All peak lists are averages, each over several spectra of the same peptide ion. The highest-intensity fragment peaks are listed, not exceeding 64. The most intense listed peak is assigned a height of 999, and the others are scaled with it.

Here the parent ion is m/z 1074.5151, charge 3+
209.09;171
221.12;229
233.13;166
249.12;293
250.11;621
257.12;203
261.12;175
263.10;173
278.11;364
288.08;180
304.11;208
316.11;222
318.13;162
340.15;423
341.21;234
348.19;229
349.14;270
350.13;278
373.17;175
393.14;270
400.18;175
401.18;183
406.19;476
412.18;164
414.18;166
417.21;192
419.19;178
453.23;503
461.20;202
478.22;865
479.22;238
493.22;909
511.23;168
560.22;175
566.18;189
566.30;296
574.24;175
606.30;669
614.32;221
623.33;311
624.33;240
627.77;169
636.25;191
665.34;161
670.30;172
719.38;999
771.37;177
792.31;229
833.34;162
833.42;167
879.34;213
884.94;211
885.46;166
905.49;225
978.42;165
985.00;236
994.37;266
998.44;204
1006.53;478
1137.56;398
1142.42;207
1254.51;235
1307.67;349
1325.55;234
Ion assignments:
250.11,a2
257.12,internal AQG
263.10,internal DF
278.11,b2
288.08,internal DGD
349.14,internal GFGS
350.13,internal SDF
393.14,b3
400.18,internal GDVQ
406.19,y4
419.19,internal MTSV
493.22,y5
606.30,y6
719.38,y7
792.31,b7
879.34,b8
884.94,y18++
885.46,y18++ M+1
905.49,y9
994.37,b9
1006.53,y10
1137.56,y11
1254.51,b11
1307.67,y13
1325.55,b12
First choice: NYDGDVQSDFLAQGFGSLGLMTSVLLSSDGK
Match probability: 99%
Modified residues: none | Chemical formula: C140H217N35O50S | Calculated mass: 3220.5234 Da | Explained intensity: 49% | Bond coverage: 16 of 30 | Order taken from the database: N1-Y2, G4-Q7, F10-L11, G14-L18, G19-L20, S23-V24, S28-K31

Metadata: The specimen is from Zea mays. The technique used to fragment the peptides was CID.